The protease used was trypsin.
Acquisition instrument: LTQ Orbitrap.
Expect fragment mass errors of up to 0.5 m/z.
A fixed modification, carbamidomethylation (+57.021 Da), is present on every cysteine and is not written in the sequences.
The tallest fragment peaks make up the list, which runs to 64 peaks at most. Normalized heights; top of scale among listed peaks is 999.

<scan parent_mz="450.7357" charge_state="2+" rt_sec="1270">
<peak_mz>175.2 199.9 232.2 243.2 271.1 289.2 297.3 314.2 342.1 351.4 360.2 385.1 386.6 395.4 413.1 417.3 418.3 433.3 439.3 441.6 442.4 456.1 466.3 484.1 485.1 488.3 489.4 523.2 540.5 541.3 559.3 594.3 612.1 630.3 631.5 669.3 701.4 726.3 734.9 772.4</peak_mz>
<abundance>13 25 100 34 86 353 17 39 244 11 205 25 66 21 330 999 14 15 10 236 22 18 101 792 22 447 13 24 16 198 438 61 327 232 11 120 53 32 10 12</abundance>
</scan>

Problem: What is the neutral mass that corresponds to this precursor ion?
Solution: A neutral mass of 899.457 Da follows from (m/z − 1.00728) × 2.

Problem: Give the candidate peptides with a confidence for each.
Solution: GAAAAAAGAGGR, firm, 99%

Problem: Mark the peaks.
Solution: 417.3 (y5) | 484.1 (b7) | 488.3 (y6) | 559.3 (y7) | 289.2 (y3) | 413.1 (b6) | 612.1 (b9) | 342.1 (b5) | 441.6 (prec-H2O²⁺) | 630.3 (y8) | 360.2 (y4) | 541.3 (b8) | 669.3 (b10) | 466.3 (b7-H2O) | 232.2 (y2) | 271.1 (b4) | 386.6 (y10²⁺) | 594.3 (b9-H2O) | 701.4 (y9) | 314.2 (a5) | 243.2 (a4) | 726.3 (b11) | 199.9 (b3) | 385.1 (a6) | 523.2 (b8-H2O) | 485.1 (b7 M+1) | 395.4 (b6-H2O) | 418.3 (y5 M+1) | 489.4 (y6 M+1) | 631.5 (y8 M+1)

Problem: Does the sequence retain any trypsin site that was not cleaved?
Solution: No.

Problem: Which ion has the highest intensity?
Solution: m/z 417.3: y5, the last 5 residues (GAGGR), charge 1+.

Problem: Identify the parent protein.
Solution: Major ampullate spidroin 3C variant 1 (MaSp3C1, A0A8X6USJ2), residues 425 to 436.

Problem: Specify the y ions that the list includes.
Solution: y2, y3, y4, y5, y6, y7, y8, y9 and y10.